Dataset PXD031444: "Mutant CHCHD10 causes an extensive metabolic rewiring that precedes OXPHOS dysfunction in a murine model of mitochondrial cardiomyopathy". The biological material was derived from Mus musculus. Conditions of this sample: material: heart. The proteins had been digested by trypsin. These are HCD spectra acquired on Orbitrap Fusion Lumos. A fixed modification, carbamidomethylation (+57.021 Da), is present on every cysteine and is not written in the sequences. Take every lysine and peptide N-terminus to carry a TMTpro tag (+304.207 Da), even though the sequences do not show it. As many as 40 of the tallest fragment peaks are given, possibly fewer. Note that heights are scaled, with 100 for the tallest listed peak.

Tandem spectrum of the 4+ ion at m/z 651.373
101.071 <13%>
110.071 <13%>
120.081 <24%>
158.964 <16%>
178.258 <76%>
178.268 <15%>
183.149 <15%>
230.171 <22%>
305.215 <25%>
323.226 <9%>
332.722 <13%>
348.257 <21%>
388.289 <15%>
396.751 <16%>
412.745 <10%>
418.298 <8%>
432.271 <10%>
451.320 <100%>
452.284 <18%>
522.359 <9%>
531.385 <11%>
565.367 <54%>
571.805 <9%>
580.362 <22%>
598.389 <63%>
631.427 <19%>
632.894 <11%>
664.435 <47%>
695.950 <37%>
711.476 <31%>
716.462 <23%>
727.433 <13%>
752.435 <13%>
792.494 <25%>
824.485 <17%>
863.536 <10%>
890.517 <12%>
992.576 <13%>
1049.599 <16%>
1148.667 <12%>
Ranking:
  FLVQAEGVQQSEATVLFK (firm, 99%)
Modified residues: only the fixed ones; Protein: Apolipoprotein B-100 (Apob, E9Q414); Measured neutral mass: 2601.463 Da; Order not shown by the fragments: Q9-V15
Explained peaks: 451.32 y1; 598.39 y2; 565.37 b2; 664.44 b3; 711.48 y3; 305.22 whole tag; 792.49 b4; 120.08 immonium F; 452.28 b1; 1049.60 b7; 101.07 immonium Q; 992.58 b6; 1148.67 b8; 863.54 b5